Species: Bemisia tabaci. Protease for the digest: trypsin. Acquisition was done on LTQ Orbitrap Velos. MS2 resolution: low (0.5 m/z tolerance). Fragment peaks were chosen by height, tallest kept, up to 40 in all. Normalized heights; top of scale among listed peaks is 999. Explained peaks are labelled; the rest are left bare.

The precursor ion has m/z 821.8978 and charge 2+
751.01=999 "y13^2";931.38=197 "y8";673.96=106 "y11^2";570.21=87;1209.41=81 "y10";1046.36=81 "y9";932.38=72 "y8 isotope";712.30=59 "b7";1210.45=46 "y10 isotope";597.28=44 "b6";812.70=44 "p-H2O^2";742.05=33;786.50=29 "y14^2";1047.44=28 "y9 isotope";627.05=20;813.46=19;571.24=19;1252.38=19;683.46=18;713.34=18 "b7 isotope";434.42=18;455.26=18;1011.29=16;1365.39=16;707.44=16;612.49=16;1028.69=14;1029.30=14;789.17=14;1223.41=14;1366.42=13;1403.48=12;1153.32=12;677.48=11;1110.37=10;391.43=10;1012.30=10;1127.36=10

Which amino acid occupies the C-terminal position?
Lysine (K).

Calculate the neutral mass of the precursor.
1641.781 Da, obtained as 2 × (m/z − 1.00728).

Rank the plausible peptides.
AAPGHYDPSQEVLMK
Reliability: 0.99

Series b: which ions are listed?
b6 and b7.

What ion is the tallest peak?
The peak at m/z 751.01 is assigned to y13^2, which represents the last 13 residues (PGHYDPSQEVLMK), charge 2+.

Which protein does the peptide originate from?
Zasp-like motif domain-containing protein (BEMITA_LOCUS12184, A0A9P0AMC1), residues 38 to 52.